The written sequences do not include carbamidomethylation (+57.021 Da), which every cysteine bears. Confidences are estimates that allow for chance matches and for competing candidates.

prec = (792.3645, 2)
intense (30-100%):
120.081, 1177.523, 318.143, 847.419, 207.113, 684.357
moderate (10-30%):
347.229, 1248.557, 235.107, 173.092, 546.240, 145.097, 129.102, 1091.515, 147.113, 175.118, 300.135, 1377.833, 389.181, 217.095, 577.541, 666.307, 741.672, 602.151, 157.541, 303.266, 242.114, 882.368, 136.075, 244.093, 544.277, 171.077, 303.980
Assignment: FSTASNEYSSYSLK (almost certain, 99%)
Backbone bonds with an ion: 7 of 13
Source protein: Actin-interacting protein 1 (TRIADDRAFT_57715, B3S078)
Measured neutral mass: 1582.714 Da
Stretches of unproven order: F1-S2, S5-E7, S9-Y11, S12-L13
Ions assigned: {"F immonium": 120.081, "y10": 1177.523, "b3-H2O": 318.143, "y7": 847.419, "a2": 207.113, "y6": 684.357, "y3": 347.229, "y11": 1248.557, "b2": 235.107, "int. TA": 173.092, "int. TA-CO": 145.097, "y1-H2O": 129.102, "y1": 147.113, "b4-H2O": 389.181, "b2-H2O": 217.095, "y12-H2O++": 666.307, "b8-H2O": 882.368, "Y immonium": 136.075, "int. NE": 244.093}

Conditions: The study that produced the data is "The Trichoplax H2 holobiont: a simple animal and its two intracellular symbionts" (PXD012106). The origin of the sample is Trichoplax sp. H2. The sample: material: whole animals. Digested with trypsin. Which instrument and fragmentation? Q Exactive and HCD.